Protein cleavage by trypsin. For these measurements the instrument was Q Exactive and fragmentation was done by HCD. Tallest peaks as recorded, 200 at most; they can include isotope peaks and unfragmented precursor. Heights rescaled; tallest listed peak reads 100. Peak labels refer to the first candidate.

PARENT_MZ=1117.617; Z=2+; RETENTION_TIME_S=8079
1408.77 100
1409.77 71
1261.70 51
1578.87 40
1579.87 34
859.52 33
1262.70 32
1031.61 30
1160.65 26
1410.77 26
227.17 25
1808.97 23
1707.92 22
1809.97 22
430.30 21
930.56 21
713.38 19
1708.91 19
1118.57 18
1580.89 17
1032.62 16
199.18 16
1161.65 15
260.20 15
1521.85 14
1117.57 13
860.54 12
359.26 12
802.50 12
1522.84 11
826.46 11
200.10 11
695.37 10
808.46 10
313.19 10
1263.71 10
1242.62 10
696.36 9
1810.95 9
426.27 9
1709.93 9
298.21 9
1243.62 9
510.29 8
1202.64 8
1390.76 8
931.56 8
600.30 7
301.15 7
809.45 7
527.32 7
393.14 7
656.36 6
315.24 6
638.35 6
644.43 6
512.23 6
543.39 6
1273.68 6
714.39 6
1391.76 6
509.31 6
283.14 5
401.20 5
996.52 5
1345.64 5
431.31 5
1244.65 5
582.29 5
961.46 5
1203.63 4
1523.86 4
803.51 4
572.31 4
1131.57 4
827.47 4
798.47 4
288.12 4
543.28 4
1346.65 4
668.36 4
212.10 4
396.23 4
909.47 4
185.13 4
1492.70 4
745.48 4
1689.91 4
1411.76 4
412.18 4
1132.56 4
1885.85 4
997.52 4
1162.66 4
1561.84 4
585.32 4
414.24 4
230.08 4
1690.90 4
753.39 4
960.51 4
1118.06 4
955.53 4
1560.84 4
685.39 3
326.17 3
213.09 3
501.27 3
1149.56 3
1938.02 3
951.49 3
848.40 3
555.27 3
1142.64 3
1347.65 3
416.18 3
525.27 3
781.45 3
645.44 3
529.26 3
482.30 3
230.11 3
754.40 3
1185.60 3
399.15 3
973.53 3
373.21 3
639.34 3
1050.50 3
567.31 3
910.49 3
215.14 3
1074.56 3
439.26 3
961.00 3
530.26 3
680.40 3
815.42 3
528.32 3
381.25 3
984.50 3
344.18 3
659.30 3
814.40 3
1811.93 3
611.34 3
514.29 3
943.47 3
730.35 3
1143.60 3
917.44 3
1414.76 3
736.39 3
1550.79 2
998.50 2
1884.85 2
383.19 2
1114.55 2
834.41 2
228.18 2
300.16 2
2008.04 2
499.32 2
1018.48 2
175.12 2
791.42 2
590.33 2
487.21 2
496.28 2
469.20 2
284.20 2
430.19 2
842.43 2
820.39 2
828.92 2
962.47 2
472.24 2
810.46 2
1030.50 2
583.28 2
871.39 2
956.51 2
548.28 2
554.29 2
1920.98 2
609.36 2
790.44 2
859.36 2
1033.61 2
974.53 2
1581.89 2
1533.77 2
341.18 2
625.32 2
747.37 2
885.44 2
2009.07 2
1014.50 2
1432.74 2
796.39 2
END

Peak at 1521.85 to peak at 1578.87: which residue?
Peak-to-peak difference 57.02; matches glycine (G), residue mass 57.02.

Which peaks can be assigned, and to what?
260.20 y2 +LK | 359.26 y3 +V | 430.30 y4 +A | 543.39 y5 +I | 644.43 y6 +T | 745.48 y7 +T | 802.50 y8 +G | 859.52 y9 +G | 930.56 y10 +A | 1031.61 y11 +T | 1160.65 y12 +E | 1261.70 y13 +T | 1408.77 y14 +F | 1521.85 y15 +I | 1578.87 y16 +G | 1707.92 y17 +E | 1808.97 y18 +T | 2008.04 y20 +AQ | 227.17 b2 +LL | 298.21 b3 +A | 426.27 b4 +Q | 527.32 b5 +T | 656.36 b6 +E | 713.38 b7 +G | 826.46 b8 +I | 973.53 b9 +F | 1432.74 b14 | 1142.64 y12-H2O | 1390.76 y14-H2O | 1561.84 y16-NH3 | 1689.91 y17-H2O | 960.51 y19-NH3^2 | 509.31 b5-H2O | 510.29 b5-NH3 | 638.35 b6-H2O | 639.34 b6-NH3 | 695.37 b7-H2O | 808.46 b8-H2O | 955.53 b9-H2O | 956.51 b9-NH3 | 1185.60 b11-H2O | 199.18 a2 | 499.32 a5 | 685.39 a7 | 798.47 a8 | 185.13 int(LA) | 200.10 int(AQ) | 212.10 int(QT-H2O) | 215.14 int(TI) | 230.11 int(QT) | 283.14 int(AQT-H2O) | 284.20 int(IAV) | 288.12 int(TEG) | 300.16 int(EGI) | 301.15 int(AQT) | 313.19 int(LAQ) | 373.21 int(GTTI) | 401.20 int(TEGI) | 414.24 int(LAQT) | 416.18 int(QTEG) | 430.19 int(AQTE) | 228.18 b2+i | 431.31 y4+i | 528.32 b5+i | 645.44 y6+i | 714.39 b7+i | 803.51 y8+i | 827.47 b8+i | 931.56 y10+i | 961.00 y19-NH3^2+i | 974.53 b9+i | 1032.62 y11+i | 1161.65 y12+i | 1162.66 y12+2i | 1262.70 y13+i | 1263.71 y13+2i | 1391.76 y14-H2O+i | 1409.77 y14+i | 1410.77 y14+2i | 1411.76 y14+3i | 1522.84 y15+i | 1579.87 y16+i | 1580.89 y16+2i | 1581.89 y16+3i | 1708.91 y17+i | 1809.97 y18+i

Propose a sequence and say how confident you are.
1) LLAQTEGIFTETAGGTTIAVLK - firm

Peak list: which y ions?
y2, y3, y4, y5, y6, y7, y8, y9, y10, y11, y12, y13, y14, y15, y16, y17, y18 and y20.

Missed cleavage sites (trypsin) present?
None present.

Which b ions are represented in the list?
b2, b3, b4, b5, b6, b7, b8, b9 and b14.